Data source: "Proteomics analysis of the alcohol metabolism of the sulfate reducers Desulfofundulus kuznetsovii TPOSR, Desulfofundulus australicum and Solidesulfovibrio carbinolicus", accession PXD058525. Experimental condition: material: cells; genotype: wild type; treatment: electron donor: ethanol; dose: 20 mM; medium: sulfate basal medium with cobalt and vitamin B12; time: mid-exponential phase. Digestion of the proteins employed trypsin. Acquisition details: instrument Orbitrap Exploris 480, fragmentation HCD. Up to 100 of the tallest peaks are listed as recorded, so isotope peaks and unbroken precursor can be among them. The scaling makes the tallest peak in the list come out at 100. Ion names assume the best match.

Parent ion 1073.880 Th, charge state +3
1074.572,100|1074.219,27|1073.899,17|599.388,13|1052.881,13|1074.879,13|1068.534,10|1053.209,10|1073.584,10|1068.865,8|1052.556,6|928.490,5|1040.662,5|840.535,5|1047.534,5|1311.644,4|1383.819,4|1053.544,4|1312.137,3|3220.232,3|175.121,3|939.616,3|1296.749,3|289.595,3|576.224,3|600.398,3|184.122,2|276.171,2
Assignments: 175.121 y1, 276.171 y2, 599.388 y5, 840.535 y7, 939.616 y8, 1040.662 y9, 1296.749 y11, 1383.819 y12, 1052.556 precursor-CH4SO(3+)
Hits:
1) YM(ox)EDRNKLQQEEQQSQQTVLQPLLTR	strong, 90%
Formula: C135H223N41O48S
Calculated mass: 3218.5990 Da
Backbone bonds with an ion: 8 of 25
From protein: Molecular chaperone Skp (C3Y92_03375, A0A4P6HIT8)
Location: 99-124